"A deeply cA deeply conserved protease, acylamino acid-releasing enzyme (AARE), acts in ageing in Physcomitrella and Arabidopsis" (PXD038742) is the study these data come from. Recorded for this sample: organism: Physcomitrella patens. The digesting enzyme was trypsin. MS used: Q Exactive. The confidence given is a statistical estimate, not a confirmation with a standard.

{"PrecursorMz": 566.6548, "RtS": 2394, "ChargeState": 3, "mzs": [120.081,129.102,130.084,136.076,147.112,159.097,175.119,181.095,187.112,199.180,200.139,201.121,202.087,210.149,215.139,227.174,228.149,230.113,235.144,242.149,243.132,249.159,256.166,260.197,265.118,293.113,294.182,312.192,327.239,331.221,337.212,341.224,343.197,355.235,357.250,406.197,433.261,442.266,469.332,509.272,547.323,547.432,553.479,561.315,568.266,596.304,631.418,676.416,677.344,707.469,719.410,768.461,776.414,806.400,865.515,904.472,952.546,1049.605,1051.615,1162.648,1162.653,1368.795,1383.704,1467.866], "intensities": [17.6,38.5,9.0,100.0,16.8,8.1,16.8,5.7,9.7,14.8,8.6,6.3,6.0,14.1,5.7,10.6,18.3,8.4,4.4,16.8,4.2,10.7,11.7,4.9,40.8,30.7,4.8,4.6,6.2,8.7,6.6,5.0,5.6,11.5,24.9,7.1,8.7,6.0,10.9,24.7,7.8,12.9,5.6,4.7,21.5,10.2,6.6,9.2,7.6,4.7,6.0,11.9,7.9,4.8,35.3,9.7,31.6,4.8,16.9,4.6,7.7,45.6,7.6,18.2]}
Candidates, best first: {"YELLQVSPPKADPLK": "near certain, 99%"}
Modifications: none
Molecular formula: C79H128N18O23
Theoretical neutral mass: 1696.9400 Da
Precursor mass error: +1.5 ppm
Explained intensity: 55%
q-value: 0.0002
Observed mass: 1696.943 Da
Order not shown by the fragments: Y1-E2, L4-Q5, P9-D12
Peaks accounted for: 129.102: y(1)-H2O, 130.084: y(1)-NH3, 136.076: imm. Y, 147.112: y(1), 199.180: int LL-CO, 200.139: int KA, 215.139: int EL-CO, 227.174: int LL, 242.149: int LQ, 243.132: int EL, 260.197: y(2), 265.118: a(2), 293.113: b(2), 355.235: int LLQ, 357.250: y(3), 406.197: b(3), 433.261: y(8)(2+), 509.272: int PPKAD, 768.461: y(7), 865.515: y(8), 952.546: y(9), 1051.615: y(10), 1162.648: y(11)-NH3